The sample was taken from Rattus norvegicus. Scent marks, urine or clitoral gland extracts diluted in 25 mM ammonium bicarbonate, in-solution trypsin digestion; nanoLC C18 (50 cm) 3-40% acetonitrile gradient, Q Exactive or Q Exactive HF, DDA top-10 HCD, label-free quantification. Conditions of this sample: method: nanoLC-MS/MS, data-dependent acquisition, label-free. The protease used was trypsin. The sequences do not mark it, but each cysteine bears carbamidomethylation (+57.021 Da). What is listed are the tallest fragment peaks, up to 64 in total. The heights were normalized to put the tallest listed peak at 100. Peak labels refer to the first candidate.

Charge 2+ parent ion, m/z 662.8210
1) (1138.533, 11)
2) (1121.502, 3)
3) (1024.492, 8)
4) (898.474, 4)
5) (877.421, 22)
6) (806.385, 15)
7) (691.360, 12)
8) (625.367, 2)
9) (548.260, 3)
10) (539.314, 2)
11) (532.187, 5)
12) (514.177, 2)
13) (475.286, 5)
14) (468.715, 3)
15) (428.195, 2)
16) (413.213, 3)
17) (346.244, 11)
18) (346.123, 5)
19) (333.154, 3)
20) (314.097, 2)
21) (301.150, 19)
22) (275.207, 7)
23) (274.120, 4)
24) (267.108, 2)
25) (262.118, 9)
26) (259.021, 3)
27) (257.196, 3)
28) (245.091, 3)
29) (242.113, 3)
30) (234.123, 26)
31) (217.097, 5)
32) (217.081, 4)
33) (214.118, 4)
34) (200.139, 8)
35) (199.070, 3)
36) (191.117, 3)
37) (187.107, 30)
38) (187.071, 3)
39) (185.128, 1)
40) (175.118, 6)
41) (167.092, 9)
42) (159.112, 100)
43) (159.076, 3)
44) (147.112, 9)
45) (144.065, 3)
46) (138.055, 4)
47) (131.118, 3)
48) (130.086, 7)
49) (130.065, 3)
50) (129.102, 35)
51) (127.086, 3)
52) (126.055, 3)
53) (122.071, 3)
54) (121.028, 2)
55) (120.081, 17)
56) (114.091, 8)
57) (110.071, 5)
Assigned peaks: 147.112 y1; 275.207 y2; 346.244 y3; 475.286 y4; 691.360 y6; 806.385 y7; 877.421 y8; 1024.492 y9; 1138.533 y10; 187.107 b2; 301.150 b3; 129.102 y1-H2O; 130.086 y1-NH3; 257.196 y2-H2O; 1121.502 y10-NH3; 159.112 a2; 159.076 int AD-CO; 187.071 int AD; 199.070 int SE-H2O; 200.139 int AK; 214.118 int VN; 217.081 int SE; 234.123 int NF-CO; 262.118 int NF; 333.154 int NFA; 346.123 int SEE; 120.081 imm. F
Proposed peptide: SVNFADSEEAKK
Match confidence: 99%
Molecular formula: C56H89N15O22
Calculated monoisotopic mass: 1323.6307 Da
Explained intensity: 79%
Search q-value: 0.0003
Cleavage: one end was not made by the enzyme